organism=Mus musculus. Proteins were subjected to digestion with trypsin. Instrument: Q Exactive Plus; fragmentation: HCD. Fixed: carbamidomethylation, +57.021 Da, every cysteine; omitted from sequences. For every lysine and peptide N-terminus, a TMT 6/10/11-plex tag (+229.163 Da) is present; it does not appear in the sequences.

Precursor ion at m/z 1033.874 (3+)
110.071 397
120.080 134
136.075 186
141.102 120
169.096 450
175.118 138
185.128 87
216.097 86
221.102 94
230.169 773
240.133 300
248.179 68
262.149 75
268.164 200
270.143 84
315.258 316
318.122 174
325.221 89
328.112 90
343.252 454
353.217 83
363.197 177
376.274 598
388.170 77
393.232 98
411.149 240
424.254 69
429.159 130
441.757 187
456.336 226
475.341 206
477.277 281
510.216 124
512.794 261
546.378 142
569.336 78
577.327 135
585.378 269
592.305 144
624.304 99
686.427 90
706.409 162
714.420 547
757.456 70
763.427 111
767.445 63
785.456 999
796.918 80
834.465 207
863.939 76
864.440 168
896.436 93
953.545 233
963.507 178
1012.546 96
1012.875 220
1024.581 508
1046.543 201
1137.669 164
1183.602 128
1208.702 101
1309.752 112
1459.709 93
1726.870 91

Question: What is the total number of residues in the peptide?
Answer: It has 24 residues.

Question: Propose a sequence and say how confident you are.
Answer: IIEEAPAAIATPAVFEHM(+15.99)EQCAVK
Conf.: secure, 99%

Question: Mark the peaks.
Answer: 110.07 = immonium H; 120.08 = immonium F; 141.10 = AP-28 internal; 169.10 = AP internal; 185.13 = AI internal; 230.17 = cleaved tag; 240.13 = APA internal; 268.16 = PAV internal; 270.14 = ATP internal; 315.26 = a1; 343.25 = b1; 353.22 = PAAI internal; 376.27 = y1; 424.25 = PAAIA internal; 456.34 = b2; 475.34 = y2; 546.38 = y3; 585.38 = b3; 592.31 = y8-64^2; 624.30 = y8^2; 686.43 = a4; 706.41 = y4; 714.42 = b4; 767.45 = b5-18; 785.46 = b5; 834.47 = y5; 953.55 = b7; 963.51 = y6; 1012.55 = parent-64^3; 1012.88 = parent-64^3 iso1; 1024.58 = b8; 1046.54 = y7-64; 1137.67 = b9; 1183.60 = y8-64; 1208.70 = b10; 1309.75 = b11; 1459.71 = y10-64; 1726.87 = y13-64

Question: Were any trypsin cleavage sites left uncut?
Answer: Zero missed sites.